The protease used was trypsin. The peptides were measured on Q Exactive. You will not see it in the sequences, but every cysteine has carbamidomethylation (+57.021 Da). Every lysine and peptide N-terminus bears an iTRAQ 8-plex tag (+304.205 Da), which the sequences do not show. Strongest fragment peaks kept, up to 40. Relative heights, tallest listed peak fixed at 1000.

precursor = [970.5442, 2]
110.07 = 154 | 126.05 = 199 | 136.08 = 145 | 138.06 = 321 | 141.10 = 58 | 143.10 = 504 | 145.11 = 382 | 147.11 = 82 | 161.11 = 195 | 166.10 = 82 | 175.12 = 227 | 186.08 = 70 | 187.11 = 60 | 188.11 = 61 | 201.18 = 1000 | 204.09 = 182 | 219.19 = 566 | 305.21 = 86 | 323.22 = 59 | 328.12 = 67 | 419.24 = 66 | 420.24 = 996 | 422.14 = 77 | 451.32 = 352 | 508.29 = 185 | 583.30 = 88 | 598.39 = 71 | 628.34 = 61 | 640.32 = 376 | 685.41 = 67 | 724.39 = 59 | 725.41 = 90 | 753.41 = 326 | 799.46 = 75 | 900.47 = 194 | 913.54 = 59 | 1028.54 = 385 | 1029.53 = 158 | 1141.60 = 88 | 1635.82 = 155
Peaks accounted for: 451.32 y1, 598.39 y2, 685.41 y3, 799.46 y4, 420.24 b1, 583.30 b2, 640.32 b3, 753.41 b4, 900.47 b5, 1028.54 b6, 725.41 a4, 136.08 immonium Y, 305.21 whole tag
Best match: DYGIFQINSFK
How sure: 0.90
Calculated monoisotopic mass: 1939.0665 Da | Precursor error: +3.8 ppm | Share of listed intensity explained: 39% | Cleavages seen: 10 of 10 | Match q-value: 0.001 | Measured neutral mass: 1939.074 Da